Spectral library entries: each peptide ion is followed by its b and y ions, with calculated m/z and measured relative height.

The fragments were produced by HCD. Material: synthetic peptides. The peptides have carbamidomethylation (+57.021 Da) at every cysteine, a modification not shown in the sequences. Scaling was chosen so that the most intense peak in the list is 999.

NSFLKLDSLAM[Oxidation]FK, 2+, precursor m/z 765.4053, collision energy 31
147.113 156 (y(1))
202.082 361 (b(2))
294.181 277 (y(2))
349.151 999 (b(3))
441.217 156 (y(3))
453.240 24 (b(8)^2)
462.235 156 (b(4))
512.254 132 (y(4))
534.792 120 (y(9)^2)
545.301 24 (b(10)^2)
590.330 48 (b(5))
591.334 72 (y(10)^2)
625.338 48 (y(5))
664.868 156 (y(11)^2)
703.414 144 (b(6))
708.384 96 (y(12)^2)
712.370 229 (y(6))
818.441 84 (b(7))
827.397 325 (y(7))
905.473 48 (b(8))
940.481 518 (y(8))
1018.557 60 (b(9))
1068.576 457 (y(9))
1089.594 96 (b(10))
1181.660 169 (y(10))
1236.629 24 (b(11))
1328.728 60 (y(11))

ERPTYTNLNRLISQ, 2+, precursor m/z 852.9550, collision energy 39
147.076 302 (y(1))
234.108 511 (y(2))
286.151 999 (b(2))
484.251 70 (b(4))
488.248 46 (b(8)^2)
616.378 93 (y(5))
623.320 302 (b(10)^2)
647.315 116 (b(5))
679.862 70 (b(11)^2)
736.404 70 (b(12)^2)
748.362 93 (b(6))
779.920 349 (b(13)^2)
788.434 232 (y(13)^2)
843.505 116 (y(7))
862.405 349 (b(7))
957.548 186 (y(8))
975.489 139 (b(8))
1058.595 256 (y(9))
1089.532 139 (b(9))
1221.659 232 (y(10))
1322.706 163 (y(11))
1419.759 743 (y(12))

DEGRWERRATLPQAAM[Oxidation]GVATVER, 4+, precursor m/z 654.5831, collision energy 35
175.119 380 (y(1))
245.077 20 (b(2))
304.162 60 (y(2))
403.230 120 (y(3))
419.874 20 (b(10)^3)
439.724 30 (y(8)^2)
457.569 40 (b(11)^3)
458.199 20 (b(4))
489.920 120 (b(12)^3)
504.278 320 (y(4))
532.606 689 (b(13)^3)
543.265 20 (b(8)^2)
556.285 539 (b(14)^3)
575.315 999 (y(5))
579.964 420 (b(15)^3)
623.316 30 (y(12)^2)
628.976 170 (b(16)^3)
629.308 190 (b(10)^2)
647.983 140 (b(17)^3)
674.383 150 (y(6))
681.006 20 (b(18)^3)
685.850 60 (b(11)^2)
704.685 10 (b(19)^3)
731.405 579 (y(7))
734.376 40 (b(12)^2)
738.367 10 (b(20)^3)
773.321 40 (b(6))
798.406 200 (b(13)^2)
833.924 160 (b(14)^2)
869.443 110 (b(15)^2)
878.440 90 (y(8))
949.477 40 (y(9))
971.471 30 (b(17)^2)
1020.514 10 (y(10))

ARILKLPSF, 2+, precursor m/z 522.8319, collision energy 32
166.086 71 (y(1))
228.146 51 (b(2))
253.118 204 (y(2))
341.230 31 (b(3))
348.250 82 (b(6)^2)
350.171 999 (y(3))
396.776 214 (b(7)^2)
440.292 204 (b(8)^2)
454.314 92 (b(4))
463.255 102 (y(4))
582.409 500 (b(5))
591.350 20 (y(5))
695.493 968 (b(6))
817.518 20 (y(7))

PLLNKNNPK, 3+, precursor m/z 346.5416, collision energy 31
147.113 390 (y(1))
211.144 609 (b(2))
244.166 999 (y(2))
300.677 80 (y(5)^2)
324.228 200 (b(3))
340.708 40 (b(6)^2)
357.698 360 (y(6)^2)
358.208 589 (y(3))
397.730 50 (b(7)^2)
414.240 490 (y(7)^2)
438.271 130 (b(4))
470.782 250 (y(8)^2)
472.251 659 (y(4))
600.346 410 (y(5))
714.389 759 (y(6))
794.452 40 (b(7))
827.473 200 (y(7))

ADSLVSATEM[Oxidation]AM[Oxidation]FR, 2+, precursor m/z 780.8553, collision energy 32
175.119 97 (y(1))
187.071 208 (b(2))
274.103 958 (b(3))
322.187 111 (y(2))
387.187 444 (b(4))
459.196 14 (y(7)^2)
469.223 83 (y(3))
486.256 139 (b(5))
540.260 125 (y(4))
573.288 42 (b(6))
644.325 14 (b(7))
687.295 153 (y(5))
816.338 180 (y(6))
917.386 375 (y(7))
988.423 291 (y(8))
1075.455 999 (y(9))
1174.523 264 (y(10))

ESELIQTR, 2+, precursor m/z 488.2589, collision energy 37
175.119 270 (y(1))
217.082 130 (b(2))
276.167 290 (y(2))
346.124 70 (b(3))
404.225 979 (y(3))
517.309 999 (y(4))
630.393 480 (y(5))
759.436 190 (y(6))
846.468 70 (y(7))

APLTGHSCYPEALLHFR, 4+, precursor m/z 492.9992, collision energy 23
169.097 180 (b(2))
175.119 20 (y(1))
230.127 40 (y(3)^2)
282.181 40 (b(3))
286.669 50 (y(4)^2)
289.158 30 (b(6)^2)
322.187 40 (y(2))
328.187 20 (y(8)^3)
343.211 30 (y(5)^2)
378.729 80 (y(6)^2)
459.246 170 (y(3))
464.896 20 (y(11)^3)
491.777 180 (y(8)^2)
494.221 30 (b(9)^2)
510.582 40 (y(12)^3)
529.589 90 (y(13)^3)
563.272 380 (y(14)^3)
572.330 120 (y(4))
573.309 100 (y(9)^2)
600.966 999 (y(15)^3)
607.269 130 (b(11)^2)
633.317 390 (y(16)^3)
642.788 70 (b(12)^2)
653.324 40 (y(10)^2)
685.414 50 (y(5))
696.840 50 (y(11)^2)
699.330 20 (b(13)^2)
756.452 40 (y(6))
793.880 20 (y(13)^2)
844.404 20 (y(14)^2)
982.547 40 (y(8))
987.435 20 (b(9))

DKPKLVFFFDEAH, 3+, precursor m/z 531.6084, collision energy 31
156.077 759 (y(1))
227.114 370 (y(2))
244.129 240 (b(2))
309.630 180 (y(5)^2)
341.218 160 (b(6)^2)
356.156 190 (y(3))
383.164 70 (y(6)^2)
414.753 70 (b(7)^2)
471.183 719 (y(4))
618.252 999 (y(5))
626.822 70 (y(10)^2)
675.348 490 (y(11)^2)
681.429 230 (b(6))
765.320 639 (y(6))
828.498 280 (b(7))
912.389 350 (y(7))
975.566 100 (b(8))
1011.457 100 (y(8))
1124.541 150 (y(9))